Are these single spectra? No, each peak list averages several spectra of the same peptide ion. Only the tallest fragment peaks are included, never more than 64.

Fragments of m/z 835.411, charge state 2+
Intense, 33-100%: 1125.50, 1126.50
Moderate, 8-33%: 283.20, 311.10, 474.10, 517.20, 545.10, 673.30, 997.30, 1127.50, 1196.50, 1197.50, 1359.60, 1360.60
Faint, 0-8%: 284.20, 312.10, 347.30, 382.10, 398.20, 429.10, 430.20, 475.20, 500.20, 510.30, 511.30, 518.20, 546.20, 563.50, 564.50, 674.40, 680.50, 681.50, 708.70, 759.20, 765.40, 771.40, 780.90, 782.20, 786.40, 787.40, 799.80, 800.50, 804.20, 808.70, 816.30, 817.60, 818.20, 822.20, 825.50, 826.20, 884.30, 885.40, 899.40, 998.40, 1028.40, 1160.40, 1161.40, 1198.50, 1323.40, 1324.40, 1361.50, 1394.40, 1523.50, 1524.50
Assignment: YFYAPELLYYAEK
Estimated probability: 99%
Modifications: none | Molecular formula: C84H112N14O22 | Calculated mass: 1668.8076 Da | Source protein: Albumin (Alb, P02770) | Location: 172-184 | Organism: Rattus norvegicus | Residues the ladder does not order: Y1-F2, P5-E6, A11-E12
Matched peaks: 283.20 (a2) | 311.10 (b2) | 474.10 (b3) | 475.20 (b3 M+1) | 510.30 (y4) | 511.30 (y4 M+1) | 517.20 (a4) | 545.10 (b4) | 546.20 (b4 M+1) | 563.50 (y9 2+) | 673.30 (y5) | 674.40 (y5 M+1) | 680.50 (y11 2+) | 771.40 (b6) | 786.40 (y6) | 787.40 (y6 M+1) | 884.30 (b7) | 885.40 (b7 M+1) | 899.40 (y7) | 997.30 (b8) | 998.40 (b8 M+1) | 1125.50 (y9) | 1126.50 (y9 M+1) | 1160.40 (b9) | 1161.40 (b9 M+1) | 1196.50 (y10) | 1197.50 (y10 M+1) | 1323.40 (b10) | 1324.40 (b10 M+1) | 1359.60 (y11) | 1360.60 (y11 M+1) | 1523.50 (b12) | 1524.50 (b12 M+1)

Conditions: The sample originates from Rattus norvegicus. Ion dissociation was performed by CID. Fragment masses are of low resolution, good to about 0.5 m/z.